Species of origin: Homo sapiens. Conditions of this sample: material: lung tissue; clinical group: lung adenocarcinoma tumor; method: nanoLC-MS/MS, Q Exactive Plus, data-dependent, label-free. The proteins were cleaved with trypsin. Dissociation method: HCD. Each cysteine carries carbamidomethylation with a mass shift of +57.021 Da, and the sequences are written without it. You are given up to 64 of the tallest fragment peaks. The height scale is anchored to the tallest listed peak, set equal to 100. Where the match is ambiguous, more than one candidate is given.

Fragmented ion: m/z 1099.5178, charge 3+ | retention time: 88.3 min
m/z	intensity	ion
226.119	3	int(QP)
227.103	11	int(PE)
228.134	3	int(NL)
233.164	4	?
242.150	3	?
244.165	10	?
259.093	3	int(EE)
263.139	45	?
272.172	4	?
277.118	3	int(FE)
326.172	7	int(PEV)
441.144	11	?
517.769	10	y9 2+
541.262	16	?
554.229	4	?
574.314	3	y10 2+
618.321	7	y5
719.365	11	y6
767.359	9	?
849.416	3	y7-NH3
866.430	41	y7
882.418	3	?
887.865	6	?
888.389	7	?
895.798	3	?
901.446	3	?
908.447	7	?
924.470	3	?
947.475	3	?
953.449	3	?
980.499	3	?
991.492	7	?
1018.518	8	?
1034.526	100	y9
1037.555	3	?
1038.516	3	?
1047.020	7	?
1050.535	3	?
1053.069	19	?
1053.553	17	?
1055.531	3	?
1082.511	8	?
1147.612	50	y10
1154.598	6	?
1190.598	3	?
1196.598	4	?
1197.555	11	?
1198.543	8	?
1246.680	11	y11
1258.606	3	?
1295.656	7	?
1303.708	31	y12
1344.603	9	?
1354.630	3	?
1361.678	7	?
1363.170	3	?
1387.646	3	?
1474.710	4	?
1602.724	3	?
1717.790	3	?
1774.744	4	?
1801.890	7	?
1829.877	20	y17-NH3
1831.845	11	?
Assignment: [+42.0106]-M[+15.9949]ELSQPEVSEDFEEDGLGVLPAFTSNLER - 90%
PTMs: acetylation on the N-terminus and oxidation on M1 | Formula: C142H218N34O54S | Monoisotopic mass: 3295.5078 Da | Precursor error: +7.2 ppm | Intensity explained: 49% | From protein: Protein mono-ADP-ribosyltransferase PARP4 (PARP4, Q9UKK3) | Location: 1250-1278 | Species: Homo sapiens | Measured neutral mass: 3295.532 Da